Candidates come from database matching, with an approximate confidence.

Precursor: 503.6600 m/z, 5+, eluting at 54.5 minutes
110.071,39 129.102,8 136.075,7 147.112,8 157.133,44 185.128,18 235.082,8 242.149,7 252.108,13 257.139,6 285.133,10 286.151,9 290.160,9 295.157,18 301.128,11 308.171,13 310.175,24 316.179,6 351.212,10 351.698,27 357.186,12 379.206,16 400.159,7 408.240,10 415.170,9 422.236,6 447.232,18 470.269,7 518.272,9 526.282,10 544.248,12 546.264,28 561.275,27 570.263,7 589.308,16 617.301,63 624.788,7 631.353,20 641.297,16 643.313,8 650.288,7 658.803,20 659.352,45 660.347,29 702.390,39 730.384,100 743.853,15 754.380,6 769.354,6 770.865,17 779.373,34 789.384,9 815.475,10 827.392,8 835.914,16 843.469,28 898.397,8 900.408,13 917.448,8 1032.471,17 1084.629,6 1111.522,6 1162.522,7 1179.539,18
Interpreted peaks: 147.112 y1 | 310.175 y2 | 447.232 y3 | 561.275 y4 | 660.347 y5 | 789.384 y6 | 917.448 y7 | 1032.471 y8 | 1179.539 y9 | 658.803 y10++ | 743.853 y12++ | 779.373 y13++ | 835.914 y14++ | 185.128 b2 | 470.269 b4 | 730.384 b6 | 843.469 b7 | 422.236 b7++ | 129.102 y1-H2O | 544.248 y4-NH3 | 643.313 y5-NH3 | 900.408 y7-NH3 | 1162.522 y9-NH3 | 650.288 y10-NH3++ | 770.865 y13-NH3++ | 827.392 y14-NH3++ | 357.186 b6-NH3++ | 157.133 a2 | 702.390 a6 | 815.475 a7 | 242.149 int. IAG | 252.108 int. NH | 257.139 int. HF-CO | 285.133 int. HF | 286.151 int. ER | 301.128 int. HY | 308.171 int. GLH | 379.206 int. AGLH | 400.159 int. HFD | 415.170 int. NHY | 546.264 int. ERPY | 110.071 immonium H | 136.075 immonium Y
Interpretation: LAERPYIIAGLHFDQEVNHYK selected as M+1
ID confidence: high, 90%
PTMs: none | Theoretical neutral mass: 2512.2863 Da | Explained intensity: 71% | Bond coverage: 16 of 20 | Protein: Ethanolamine-phosphate cytidylyltransferase (PCYT2, Q99447) | Residues: 239-259 | Protein's organism: Homo sapiens | Neutral mass: 2513.264 Da (M+1 peak)

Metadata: Organism of origin: Homo sapiens. Enzyme used for proteolysis: trypsin. Fragmentation mode: HCD.